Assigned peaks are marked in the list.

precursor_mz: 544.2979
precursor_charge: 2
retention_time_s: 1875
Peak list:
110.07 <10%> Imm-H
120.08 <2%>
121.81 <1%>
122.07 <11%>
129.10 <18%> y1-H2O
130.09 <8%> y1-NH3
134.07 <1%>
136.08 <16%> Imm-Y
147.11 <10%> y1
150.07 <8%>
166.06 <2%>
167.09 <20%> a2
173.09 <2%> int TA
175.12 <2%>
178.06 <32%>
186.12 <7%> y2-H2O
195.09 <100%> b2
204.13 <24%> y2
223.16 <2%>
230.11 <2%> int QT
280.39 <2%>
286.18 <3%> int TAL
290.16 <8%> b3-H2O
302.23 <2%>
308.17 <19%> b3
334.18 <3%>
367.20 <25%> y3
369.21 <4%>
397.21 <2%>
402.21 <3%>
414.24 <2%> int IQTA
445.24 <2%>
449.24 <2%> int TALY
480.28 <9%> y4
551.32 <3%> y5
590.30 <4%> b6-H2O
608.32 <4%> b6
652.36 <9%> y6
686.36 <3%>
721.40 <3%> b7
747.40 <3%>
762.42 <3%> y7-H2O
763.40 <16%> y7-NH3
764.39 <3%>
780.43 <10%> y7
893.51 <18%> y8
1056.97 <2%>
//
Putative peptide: GHIQTALYGK
P(correct): 0.99
Modifications: none | Elemental formula: C49H78N14O14 | Calculated monoisotopic mass: 1086.5822 Da | Precursor error: -0.9 ppm | Share of listed intensity explained: 80% | Backbone bonds with an ion: 8 of 9 | Source protein: Monoacylglycerol lipase ABHD2 (ABHD2, P08910) | Taxon: Homo sapiens

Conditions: Sample: Homo sapiens. Fragmentation was carried out by HCD.